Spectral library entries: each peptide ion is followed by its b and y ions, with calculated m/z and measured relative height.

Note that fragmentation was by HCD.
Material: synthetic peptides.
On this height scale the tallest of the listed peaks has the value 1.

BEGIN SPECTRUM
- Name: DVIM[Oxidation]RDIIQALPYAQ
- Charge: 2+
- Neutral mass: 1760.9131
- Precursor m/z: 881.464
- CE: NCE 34
mass/charge	Int.	assignment
478.230	1.000	y4
218.114	0.510	y2
1284.698	0.510	b11
147.076	0.270	y1
1171.614	0.250	b10
586.311	0.150	b10(2+)
972.518	0.150	b8
859.434	0.120	b7
381.177	0.110	y3
550.792	0.110	b9(2+)
591.314	0.090	y5
1100.577	0.070	b9
486.763	0.060	b8(2+)
746.350	0.050	b6
215.103	0.030	b2
430.221	0.030	b7(2+)
328.187	0.020	b3
631.323	0.020	b5
1544.814	0.020	b13
1615.851	0.010	b14
END SPECTRUM

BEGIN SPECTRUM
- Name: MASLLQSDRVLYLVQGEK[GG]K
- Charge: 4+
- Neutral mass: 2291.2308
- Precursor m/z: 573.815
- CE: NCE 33
mass/charge	Int.	assignment
575.315	1.000	y4
703.373	0.690	y5
551.290	0.440	b10(2+)
802.442	0.350	y6
389.251	0.290	y2
1214.656	0.290	b11
607.832	0.280	b11(2+)
203.085	0.230	b2
888.984	0.230	y14(2+)
1101.572	0.220	b10
501.755	0.200	b9(2+)
945.526	0.180	y15(2+)
1377.719	0.160	b12
824.954	0.140	y13(2+)
290.117	0.120	b3
518.293	0.120	y3
689.363	0.110	b12(2+)
147.113	0.090	y1
731.376	0.070	b7
915.526	0.070	y7
1002.504	0.060	b9
1490.804	0.060	b13
352.190	0.050	y5(2+)
401.725	0.050	y6(2+)
516.285	0.040	b5
596.340	0.040	y9(2+)
END SPECTRUM

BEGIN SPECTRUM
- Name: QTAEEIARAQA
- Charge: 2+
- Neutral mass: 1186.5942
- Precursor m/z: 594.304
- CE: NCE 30
mass/charge	Int.	assignment
958.495	1.000	y9
516.289	0.980	y5
629.373	0.890	y6
758.416	0.860	y7
887.458	0.570	y8
230.114	0.470	b2
445.252	0.360	y4
1059.543	0.190	y10
549.781	0.180	b10(2+)
530.275	0.140	y10(2+)
218.114	0.100	y2
289.151	0.080	y3
301.151	0.080	b3
END SPECTRUM

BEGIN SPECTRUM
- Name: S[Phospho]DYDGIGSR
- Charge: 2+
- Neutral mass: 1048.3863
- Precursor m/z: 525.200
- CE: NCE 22
mass/charge	Int.	assignment
319.172	1.000	y3
604.305	0.940	y6
489.278	0.730	y5
767.368	0.270	y7
432.257	0.220	y4
384.188	0.180	y7(2+)
446.096	0.160	b3
262.151	0.120	y2
283.033	0.080	b2
175.119	0.050	y1
882.395	0.050	y8
561.123	0.040	b4
618.144	0.020	b5
731.228	0.020	b6
END SPECTRUM

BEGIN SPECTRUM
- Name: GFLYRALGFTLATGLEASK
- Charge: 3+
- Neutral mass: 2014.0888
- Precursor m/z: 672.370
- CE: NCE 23
mass/charge	Int.	assignment
705.378	1.000	y7
776.415	0.984	y8
604.330	0.619	y6
706.390	0.365	b13(2+)
563.806	0.317	b10(2+)
889.499	0.317	y9
1126.604	0.317	b10
655.866	0.286	b12(2+)
620.348	0.270	b11(2+)
1025.557	0.222	b9
906.007	0.206	y17(2+)
821.467	0.159	b7
849.465	0.159	y16(2+)
990.547	0.127	y10
445.253	0.111	y9(2+)
513.282	0.111	b9(2+)
547.309	0.111	y5
878.488	0.111	b8
495.777	0.079	y10(2+)
708.383	0.079	b6
147.113	0.063	y1
205.097	0.063	b2
1239.688	0.063	b11
305.182	0.048	y3
318.181	0.048	b3
434.225	0.048	y4
791.443	0.048	b15(2+)
234.145	0.032	y2
388.711	0.032	y8(2+)
637.346	0.032	b5
654.364	0.032	y13(2+)
767.933	0.032	y15(2+)
891.483	0.032	b17(2+)
934.999	0.032	b18(2+)
1194.636	0.032	y12
1310.726	0.032	b12
END SPECTRUM